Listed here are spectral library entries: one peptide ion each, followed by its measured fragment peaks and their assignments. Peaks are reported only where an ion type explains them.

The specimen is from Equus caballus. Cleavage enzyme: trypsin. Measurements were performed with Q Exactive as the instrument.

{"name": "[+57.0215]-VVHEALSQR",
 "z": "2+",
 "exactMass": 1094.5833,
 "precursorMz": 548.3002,
 "MZ": [101.07, 110.07, 112.09, 129.10, 158.09, 175.12, 201.09, 209.14, 216.10, 228.17, 237.13, 239.11, 249.10, 256.17, 267.11, 286.15, 320.13, 338.15, 373.18, 390.21, 393.23, 420.72, 451.23, 503.30, 574.33, 593.31, 685.36, 703.37, 823.41, 840.43, 939.50],
 "intensity": [56, 658, 19, 1000, 39, 200, 20, 21, 40, 388, 65, 68, 44, 33, 155, 28, 33, 54, 29, 43, 20, 235, 38, 45, 252, 20, 30, 284, 25, 404, 83],
 "ann": ["immonium Q", "immonium H", "immonium R-NH3", "a1", "y1-NH3", "y1", "internal EA", "internal VH-CO", "internal SQ", "a2", "internal VH", "internal HE-CO", "internal HE-H2O", "b2", "internal HE", "y2-NH3", "internal HEA-H2O", "internal HEA", "y3-NH3", "y3", "b3", "y7^2", "internal HEAL", "y4", "y5", "b5", "y6-H2O", "y6", "y7-NH3", "y7", "y8"]}
Estimated confidence: 85%